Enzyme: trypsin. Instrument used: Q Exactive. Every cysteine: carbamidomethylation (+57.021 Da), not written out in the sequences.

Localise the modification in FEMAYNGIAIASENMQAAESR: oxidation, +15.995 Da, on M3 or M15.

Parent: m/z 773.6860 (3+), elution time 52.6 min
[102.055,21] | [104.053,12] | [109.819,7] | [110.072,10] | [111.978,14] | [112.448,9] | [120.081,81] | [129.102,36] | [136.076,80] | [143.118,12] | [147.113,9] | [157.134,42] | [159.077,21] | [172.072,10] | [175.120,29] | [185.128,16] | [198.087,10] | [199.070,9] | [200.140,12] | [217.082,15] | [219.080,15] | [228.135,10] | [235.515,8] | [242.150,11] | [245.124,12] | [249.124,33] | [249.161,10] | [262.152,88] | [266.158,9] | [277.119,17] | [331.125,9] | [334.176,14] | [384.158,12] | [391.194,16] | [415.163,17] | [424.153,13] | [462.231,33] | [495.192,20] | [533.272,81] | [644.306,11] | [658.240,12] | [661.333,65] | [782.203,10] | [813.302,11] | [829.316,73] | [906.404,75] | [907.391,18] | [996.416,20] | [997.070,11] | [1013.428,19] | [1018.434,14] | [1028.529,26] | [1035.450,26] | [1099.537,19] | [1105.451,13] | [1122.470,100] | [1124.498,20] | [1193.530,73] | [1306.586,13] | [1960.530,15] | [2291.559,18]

The modification lies on M3, hence FEM(ox)AYNGIAIASENMQAAESR. Placement on M3 fits y8 at 906.404, y10 at 1122.470 and y11 at 1193.530; placement on M15 does not.

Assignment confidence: almost certain, 99%
Labelled peaks:
102.055,imm(E)
104.053,imm(M)
120.081,imm(F)
136.076,imm(Y)
157.134,internal IA-CO
159.077,internal AS
172.072,internal NG
175.120,y1
185.128,internal IA
199.070,internal SE-H2O
217.082,internal SE
219.080,internal M(ox)A
242.150,internal GIA
245.124,y2-NH3
249.124,a2
262.152,y2
277.119,b2
331.125,internal SEN
391.194,y3
424.153,b3
462.231,y4
495.192,b4
533.272,y5
644.306,y6-NH3
661.333,y6
829.316,b7
906.404,y8
996.416,b9-NH3
1013.428,b9
1018.434,y9-NH3
1035.450,y9
1105.451,y10-NH3
1122.470,y10
1193.530,y11
1306.586,y12